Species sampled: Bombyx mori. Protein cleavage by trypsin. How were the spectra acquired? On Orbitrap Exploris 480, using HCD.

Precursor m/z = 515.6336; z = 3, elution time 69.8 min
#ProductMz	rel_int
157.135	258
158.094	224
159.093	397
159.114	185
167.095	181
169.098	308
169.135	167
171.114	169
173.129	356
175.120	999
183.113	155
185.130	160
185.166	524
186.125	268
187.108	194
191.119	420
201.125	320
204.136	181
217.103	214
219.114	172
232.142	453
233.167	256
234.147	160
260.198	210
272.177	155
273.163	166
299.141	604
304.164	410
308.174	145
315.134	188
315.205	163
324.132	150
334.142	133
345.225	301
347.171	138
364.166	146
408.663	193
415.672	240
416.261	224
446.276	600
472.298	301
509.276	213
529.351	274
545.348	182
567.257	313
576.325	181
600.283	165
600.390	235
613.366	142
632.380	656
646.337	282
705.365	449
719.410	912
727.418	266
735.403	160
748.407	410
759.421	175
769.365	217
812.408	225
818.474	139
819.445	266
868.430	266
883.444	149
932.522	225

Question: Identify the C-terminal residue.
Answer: The residue is arginine (R).

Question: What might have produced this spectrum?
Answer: TKGNIVNVSSVTGLR (high, 99%)

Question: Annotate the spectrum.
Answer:
175.120 y1
345.225 y3
446.276 y4
545.348 y5
632.380 y6
719.410 y7
818.474 y8
932.522 y9
613.366 b6
727.418 b7
158.094 y1-NH3
308.174 y6-NH3^2+

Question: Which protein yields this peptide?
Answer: Short-chain dehydrogenease/reductase 2 (692845, Q2F651), residues 133 to 147.

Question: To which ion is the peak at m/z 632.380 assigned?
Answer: It is y6 at m/z 632.380: the last 6 residues (SVTGLR), charge 1+.

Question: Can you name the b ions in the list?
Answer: b6 and b7.

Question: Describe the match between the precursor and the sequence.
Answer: The mass error is +7.0 ppm, as the calculated m/z is 515.6300.